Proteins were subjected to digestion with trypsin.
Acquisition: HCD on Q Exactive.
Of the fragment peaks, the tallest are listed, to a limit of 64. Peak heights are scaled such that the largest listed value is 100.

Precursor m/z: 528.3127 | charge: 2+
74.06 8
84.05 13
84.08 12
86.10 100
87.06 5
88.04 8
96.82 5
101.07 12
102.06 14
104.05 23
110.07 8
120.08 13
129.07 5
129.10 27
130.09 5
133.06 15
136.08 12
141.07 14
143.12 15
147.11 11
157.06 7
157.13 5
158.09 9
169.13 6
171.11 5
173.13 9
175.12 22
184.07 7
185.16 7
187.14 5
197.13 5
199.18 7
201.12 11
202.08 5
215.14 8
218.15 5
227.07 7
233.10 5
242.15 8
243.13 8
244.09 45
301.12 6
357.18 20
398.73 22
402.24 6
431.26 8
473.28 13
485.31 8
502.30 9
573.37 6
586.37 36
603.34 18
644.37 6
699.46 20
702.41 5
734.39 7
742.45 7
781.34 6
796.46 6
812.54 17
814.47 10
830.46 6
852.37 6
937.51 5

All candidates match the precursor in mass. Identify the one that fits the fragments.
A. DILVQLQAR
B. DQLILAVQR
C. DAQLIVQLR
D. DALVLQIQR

B. b and y ion matches: 1 for A, 8 for B, 1 for C and 1 for D.

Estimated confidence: 0.99
Explained peaks: 86.10 immonium L/I; 244.09 b2; 586.37 y5; 175.12 y1; 699.46 y6; 357.18 b3; 812.54 y7; 473.28 y4; 84.05 immonium Q-NH3; 101.07 immonium Q; 158.09 y1-NH3; 88.04 a1; 227.07 b2-NH3; 402.24 y3